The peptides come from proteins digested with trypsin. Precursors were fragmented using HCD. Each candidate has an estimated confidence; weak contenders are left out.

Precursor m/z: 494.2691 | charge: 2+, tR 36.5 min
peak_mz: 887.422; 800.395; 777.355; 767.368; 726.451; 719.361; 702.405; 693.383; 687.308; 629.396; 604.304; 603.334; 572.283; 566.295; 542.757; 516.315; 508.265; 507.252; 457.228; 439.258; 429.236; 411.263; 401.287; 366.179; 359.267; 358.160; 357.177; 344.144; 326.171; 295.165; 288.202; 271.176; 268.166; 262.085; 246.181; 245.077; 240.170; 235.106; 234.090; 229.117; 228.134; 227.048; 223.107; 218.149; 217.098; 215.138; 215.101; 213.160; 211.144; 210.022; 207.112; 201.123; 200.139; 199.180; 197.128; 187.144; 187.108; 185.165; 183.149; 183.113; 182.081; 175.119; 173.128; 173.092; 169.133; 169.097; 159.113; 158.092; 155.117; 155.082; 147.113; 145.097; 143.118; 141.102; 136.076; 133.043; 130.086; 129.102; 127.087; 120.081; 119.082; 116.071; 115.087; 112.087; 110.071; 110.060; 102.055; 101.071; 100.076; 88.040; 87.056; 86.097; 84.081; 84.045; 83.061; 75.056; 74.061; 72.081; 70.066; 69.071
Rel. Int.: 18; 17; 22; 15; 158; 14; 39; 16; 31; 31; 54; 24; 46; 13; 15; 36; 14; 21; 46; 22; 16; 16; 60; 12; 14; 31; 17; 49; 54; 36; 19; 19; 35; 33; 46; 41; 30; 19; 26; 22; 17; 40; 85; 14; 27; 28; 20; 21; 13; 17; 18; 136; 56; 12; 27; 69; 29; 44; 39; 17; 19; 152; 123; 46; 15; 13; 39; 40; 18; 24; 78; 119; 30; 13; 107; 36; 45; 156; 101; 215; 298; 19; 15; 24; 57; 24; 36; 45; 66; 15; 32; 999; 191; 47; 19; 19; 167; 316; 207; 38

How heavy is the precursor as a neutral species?
Computed: 986.524 Da. Method: (m/z − 1.00728) × 2.

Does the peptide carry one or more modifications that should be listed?
Yes: carbamidomethylation on C2.

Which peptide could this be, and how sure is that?
TC(+57.02)PLDIIR
Assignment confidence: 99%

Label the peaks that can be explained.
86.10 -> immonium L/I, 70.07 -> immonium P, 74.06 -> a1, 726.45 -> y6, 175.12 -> y1, 401.29 -> y3, 326.17 -> PLD internal, 158.09 -> y1-NH3, 133.04 -> immonium C(cam), 516.32 -> y4, 262.09 -> b2, 629.40 -> y5, 234.09 -> a2, 112.09 -> immonium R-NH3, 439.26 -> PLDI internal, 271.18 -> y2-NH3, 288.20 -> y2, 88.04 -> immonium D
Likely also present: VSLDFYSR, 2+, precursor 493.75. Ions: 187.11 -> b2, 572.28 -> y4, 687.31 -> y5, 800.40 -> y6, 887.42 -> y7